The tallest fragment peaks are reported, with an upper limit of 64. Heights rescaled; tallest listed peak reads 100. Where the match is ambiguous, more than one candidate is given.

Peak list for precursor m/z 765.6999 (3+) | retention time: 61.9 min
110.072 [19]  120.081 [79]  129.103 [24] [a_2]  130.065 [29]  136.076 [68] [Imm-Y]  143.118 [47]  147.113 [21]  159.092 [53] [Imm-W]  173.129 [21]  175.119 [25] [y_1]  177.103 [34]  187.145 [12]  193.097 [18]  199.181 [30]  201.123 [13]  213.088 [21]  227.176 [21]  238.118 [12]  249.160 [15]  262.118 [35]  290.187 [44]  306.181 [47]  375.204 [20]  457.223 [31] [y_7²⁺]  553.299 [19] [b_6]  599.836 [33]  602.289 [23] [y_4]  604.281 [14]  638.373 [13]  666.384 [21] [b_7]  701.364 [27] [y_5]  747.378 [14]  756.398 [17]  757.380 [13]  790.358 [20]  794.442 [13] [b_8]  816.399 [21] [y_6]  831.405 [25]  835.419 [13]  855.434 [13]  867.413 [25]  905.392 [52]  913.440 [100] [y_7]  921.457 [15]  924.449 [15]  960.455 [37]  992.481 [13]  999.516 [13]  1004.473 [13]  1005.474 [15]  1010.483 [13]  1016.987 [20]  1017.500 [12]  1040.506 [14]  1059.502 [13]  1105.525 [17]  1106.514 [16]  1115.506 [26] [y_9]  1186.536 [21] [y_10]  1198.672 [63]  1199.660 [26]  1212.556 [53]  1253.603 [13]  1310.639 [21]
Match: VGPDIAIQWEASDPDVTYYR (99%)
Formula: C104H151N25O34
Matched intensity: 28%
Backbone bonds with an ion: 10 of 19
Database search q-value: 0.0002
From protein: Ig-like domain-containing protein (F2P81_002462, A0A6A4TIU5)
Protein positions: 232-251
Neutral mass: 2294.078 Da
Stretches of unproven order: V1-A6, W9-E10, S12-D13, T17-Y19

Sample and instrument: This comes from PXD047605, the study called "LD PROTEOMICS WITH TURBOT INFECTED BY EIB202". The sample comes from Scophthalmus maximus. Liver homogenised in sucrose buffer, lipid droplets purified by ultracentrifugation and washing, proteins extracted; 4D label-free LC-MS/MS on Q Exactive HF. The sample: material: liver lipid droplets; time: 48 hours post-injection; treatment: PBS injection (control). Proteins were cut into peptides with trypsin. Setup: Q Exactive HF, HCD.